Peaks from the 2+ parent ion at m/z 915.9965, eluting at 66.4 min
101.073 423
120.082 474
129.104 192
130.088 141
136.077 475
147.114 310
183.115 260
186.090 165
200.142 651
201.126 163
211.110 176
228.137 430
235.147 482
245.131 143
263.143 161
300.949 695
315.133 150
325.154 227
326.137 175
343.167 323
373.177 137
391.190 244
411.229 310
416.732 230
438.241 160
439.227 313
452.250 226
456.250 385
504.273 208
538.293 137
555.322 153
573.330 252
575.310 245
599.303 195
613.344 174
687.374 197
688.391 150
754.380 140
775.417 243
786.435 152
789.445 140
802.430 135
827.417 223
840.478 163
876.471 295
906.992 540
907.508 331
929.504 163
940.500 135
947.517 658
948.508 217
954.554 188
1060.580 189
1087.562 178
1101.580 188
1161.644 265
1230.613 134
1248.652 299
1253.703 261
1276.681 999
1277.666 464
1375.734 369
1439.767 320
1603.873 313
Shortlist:
1. QVDLVDTIASTLAIEDK (high)
Modified residues: none
Molecular formula: C79H135N19O30
Calculated mass: 1829.9622 Da
Precursor error: +8.9 ppm
Matched intensity: 52%
Cleavages seen: 13 of 16
Source protein: Acyl-CoA synthetase (RAK27_14900, A0AAW9JZ88)
Position in protein: 412-428
Protein's organism: Carnobacterium maltaromaticum
Observed mass: 1829.978 Da
Residues the ladder does not order: Q1-V2, T7-I8, E15-D16
Peak annotations:
101.073 423 a1
120.082 474 ?
129.104 192 y1-H2O
130.088 141 y1-NH3
136.077 475 ?
147.114 310 y1
183.115 260 ?
186.090 165 ?
200.142 651 a2
201.126 163 ?
211.110 176 b2-NH3
228.137 430 b2
235.147 482 ?
245.131 143 ?
263.143 161 ?
300.949 695 ?
315.133 150 ?
325.154 227 b3-H2O
326.137 175 b3-NH3
343.167 323 b3
373.177 137 y3-H2O
391.190 244 y3
411.229 310 ?
416.732 230 ?
438.241 160 b4-H2O
439.227 313 b4-NH3
452.250 226 ?
456.250 385 b4
504.273 208 y4
538.293 137 b5-NH3
555.322 153 b5
573.330 252 ?
575.310 245 y5
599.303 195 ?
613.344 174 ?
687.374 197 ?
688.391 150 y6
754.380 140 b7-NH3
775.417 243 ?
786.435 152 ?
789.445 140 y7
802.430 135 y15(2+)
827.417 223 ?
840.478 163 ?
876.471 295 y8
906.992 540 prec-H2O(2+)
907.508 331 ?
929.504 163 y9-H2O
940.500 135 ?
947.517 658 y9
948.508 217 ?
954.554 188 ?
1060.580 189 ?
1087.562 178 ?
1101.580 188 ?
1161.644 265 y11
1230.613 134 ?
1248.652 299 ?
1253.703 261 ?
1276.681 999 y12
1277.666 464 ?
1375.734 369 y13
1439.767 320 ?
1603.873 313 y15

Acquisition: Sample conditions: material: bacterial cells; medium: meat simulation medium; time: exponential growth phase. The digest was prepared with trypsin. Which instrument and fragmentation? Q Exactive HF-X and HCD.